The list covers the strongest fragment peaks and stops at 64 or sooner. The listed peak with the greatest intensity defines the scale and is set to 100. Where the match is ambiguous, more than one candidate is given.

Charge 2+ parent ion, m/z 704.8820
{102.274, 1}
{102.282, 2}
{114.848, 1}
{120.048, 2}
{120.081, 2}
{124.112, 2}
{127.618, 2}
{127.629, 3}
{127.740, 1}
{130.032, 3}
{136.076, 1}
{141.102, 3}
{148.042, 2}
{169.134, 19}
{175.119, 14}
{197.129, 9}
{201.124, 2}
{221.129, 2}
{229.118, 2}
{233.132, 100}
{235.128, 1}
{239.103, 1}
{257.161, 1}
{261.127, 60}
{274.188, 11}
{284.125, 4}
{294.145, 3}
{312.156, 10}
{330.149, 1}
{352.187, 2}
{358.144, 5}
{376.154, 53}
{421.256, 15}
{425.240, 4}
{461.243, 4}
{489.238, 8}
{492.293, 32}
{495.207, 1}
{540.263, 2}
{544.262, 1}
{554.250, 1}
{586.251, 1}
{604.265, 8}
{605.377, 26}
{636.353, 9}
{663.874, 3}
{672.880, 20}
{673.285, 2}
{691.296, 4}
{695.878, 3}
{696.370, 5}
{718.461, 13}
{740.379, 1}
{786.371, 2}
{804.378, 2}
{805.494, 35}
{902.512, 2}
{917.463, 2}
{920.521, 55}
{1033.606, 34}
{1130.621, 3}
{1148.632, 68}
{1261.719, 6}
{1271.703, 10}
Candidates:
1) M[+15.9949]LDLDSLIAFVR [99%]
Precursor error: +4.4 ppm | Share of listed intensity explained: 89% | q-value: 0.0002 | Neutral mass: 1407.749 Da | Order not fixed by the main ion series: none
Ions assigned: 175.119 y1, 274.188 y2, 421.256 y3, 492.293 y4, 605.377 y5, 718.461 y6, 805.494 y7, 920.521 y8, 1033.606 y9, 1148.632 y10, 1261.719 y11, 261.127 b2, 376.154 b3, 489.238 b4, 604.265 b5, 691.296 b6, 804.378 b7, 917.463 b8, 257.161 y2-NH3, 902.512 y8-H2O, 1130.621 y10-H2O, 197.129 b2-CH4SO, 312.156 b3-CH4SO, 358.144 b3-H2O, 425.240 b4-CH4SO, 540.263 b5-CH4SO, 586.251 b5-H2O, 673.285 b6-H2O, 740.379 b7-CH4SO, 786.371 b7-H2O, 120.048 a1, 233.132 a2, 461.243 a4, 672.880 prec-CH4SO++, 695.878 prec-H2O++, 696.370 prec-NH3++, 201.124 internal SL, 229.118 internal LD, 120.081 imm. F

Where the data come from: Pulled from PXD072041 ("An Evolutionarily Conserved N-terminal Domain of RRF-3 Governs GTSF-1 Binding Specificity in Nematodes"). Organisms in this study: Caenorhabditis briggsae and Pristionchus pacificus. The study tests whether the nematode GTSF-1 binds the RNA-dependent RNA polymerase RRF-3, rather than PIWI, across nematode species, and maps the binding domain. Immunoprecipitation with mass spectrometry of GTSF-1 from gravid adult lysates of C. briggsae and P. pacificus was compared with rabbit IgG control pull-downs or gtsf-1 deletion animals, with 4 biological replicates. Sample details: material: whole animals (gravid adults); genotype: wild type; treatment: IgG control (rabbit IgG); time: adult; extract: immunoprecipitation. Enzyme: trypsin. For these measurements the instrument was Q Exactive Plus and fragmentation was done by HCD.